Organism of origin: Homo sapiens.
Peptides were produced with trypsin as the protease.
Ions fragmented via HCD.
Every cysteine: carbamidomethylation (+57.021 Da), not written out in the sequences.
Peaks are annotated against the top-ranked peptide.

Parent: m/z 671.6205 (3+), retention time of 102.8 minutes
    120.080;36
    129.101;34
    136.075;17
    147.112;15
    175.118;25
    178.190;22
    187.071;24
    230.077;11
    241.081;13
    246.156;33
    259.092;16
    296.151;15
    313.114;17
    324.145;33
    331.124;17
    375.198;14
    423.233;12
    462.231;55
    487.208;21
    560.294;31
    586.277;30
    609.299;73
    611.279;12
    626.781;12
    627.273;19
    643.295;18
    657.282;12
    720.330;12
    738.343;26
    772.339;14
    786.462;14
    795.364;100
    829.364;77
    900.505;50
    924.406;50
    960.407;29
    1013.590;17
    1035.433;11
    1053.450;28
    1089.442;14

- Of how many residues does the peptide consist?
  Peptide length = 17 residues.

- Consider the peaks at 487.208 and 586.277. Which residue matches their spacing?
  The difference is 99.069, which corresponds to valine (V), residue mass 99.068.

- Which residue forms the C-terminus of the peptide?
  Arginine, written R.

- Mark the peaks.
  imm F (120.08) | imm Y (136.08) | y(1) (175.12) | GE internal (187.07) | EE-18 internal (241.08) | y(2) (246.16) | EE internal (259.09) | a(2) (296.15) | b(2) (324.15) | y(3) (375.20) | y(4) (462.23) | b(3) (487.21) | b(4) (586.28) | y(5) (609.30) | b(5) (643.30) | y(6)-18 (720.33) | y(6) (738.34) | b(6) (772.34) | y(7) (795.36) | b(7) (829.36) | y(8) (924.41) | b(8) (960.41) | y(9)-18 (1035.43) | y(9) (1053.45) | b(9) (1089.44)

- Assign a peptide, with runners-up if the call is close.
  HWYVGEGMEEGEFSEAR
Match probability: 99%

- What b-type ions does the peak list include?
  b2, b3, b4, b5, b6, b7, b8 and b9.